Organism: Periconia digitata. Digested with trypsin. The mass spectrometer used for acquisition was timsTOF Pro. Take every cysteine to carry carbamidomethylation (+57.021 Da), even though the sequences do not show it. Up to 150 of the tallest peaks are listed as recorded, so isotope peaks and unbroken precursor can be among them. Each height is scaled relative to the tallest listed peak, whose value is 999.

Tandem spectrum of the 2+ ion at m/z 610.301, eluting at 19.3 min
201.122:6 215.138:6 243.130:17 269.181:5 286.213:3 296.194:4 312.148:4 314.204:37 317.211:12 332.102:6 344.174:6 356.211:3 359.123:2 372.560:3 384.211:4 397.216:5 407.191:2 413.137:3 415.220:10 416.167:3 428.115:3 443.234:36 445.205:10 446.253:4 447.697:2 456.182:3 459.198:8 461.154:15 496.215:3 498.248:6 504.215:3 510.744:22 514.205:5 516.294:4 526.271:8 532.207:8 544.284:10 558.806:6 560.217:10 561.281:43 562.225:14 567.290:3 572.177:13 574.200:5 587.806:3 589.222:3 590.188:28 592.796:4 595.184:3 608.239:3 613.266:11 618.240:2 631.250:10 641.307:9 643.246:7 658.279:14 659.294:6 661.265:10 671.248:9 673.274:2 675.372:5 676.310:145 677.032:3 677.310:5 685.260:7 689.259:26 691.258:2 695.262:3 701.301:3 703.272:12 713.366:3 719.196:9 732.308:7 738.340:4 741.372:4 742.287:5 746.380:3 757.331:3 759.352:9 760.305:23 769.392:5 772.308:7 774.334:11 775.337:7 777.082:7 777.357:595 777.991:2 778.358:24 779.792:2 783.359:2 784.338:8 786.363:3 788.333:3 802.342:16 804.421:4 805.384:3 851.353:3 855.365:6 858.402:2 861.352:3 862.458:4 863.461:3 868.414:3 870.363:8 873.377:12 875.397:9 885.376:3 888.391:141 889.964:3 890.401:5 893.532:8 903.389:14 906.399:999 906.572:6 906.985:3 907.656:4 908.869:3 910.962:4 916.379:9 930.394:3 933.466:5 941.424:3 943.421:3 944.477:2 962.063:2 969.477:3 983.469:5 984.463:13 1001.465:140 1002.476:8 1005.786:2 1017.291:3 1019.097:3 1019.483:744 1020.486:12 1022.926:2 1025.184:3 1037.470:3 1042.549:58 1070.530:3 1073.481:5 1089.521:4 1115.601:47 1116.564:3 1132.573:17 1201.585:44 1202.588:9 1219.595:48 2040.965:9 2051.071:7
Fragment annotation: b2 at 201.122; internal IE-CO at 215.138; internal IE at 243.130; a3 at 286.213; b3-H2O at 296.194; b3 at 314.204; y4 at 446.253; y5 at 561.281; b6-H2O at 641.307; y6 at 676.310; y6 13C at 677.310; y7-H2O at 759.352; y7 at 777.357; y7 13C at 778.358; a8 at 875.397; b8-H2O at 885.376; y8-H2O at 888.391; b8 at 903.389; y8 at 906.399; y9-H2O at 1001.465; y9-H2O 13C at 1002.476; y9 at 1019.483; y9 13C at 1020.486; y10 at 1132.573; precursor at 1219.595
Likeliest peptide: SLIETDDEVAK, probability 99%
PTMs: none | Elemental formula: C51H86N12O22 | Share of listed intensity explained: 77% | Bond coverage: 8 of 10 | Protein match: Serine hydroxymethyltransferase (PDIGIT_LOCUS11891, A0A9W4UPI5) | Residues: 17-27 | Residues whose order the peaks leave open: V9-K11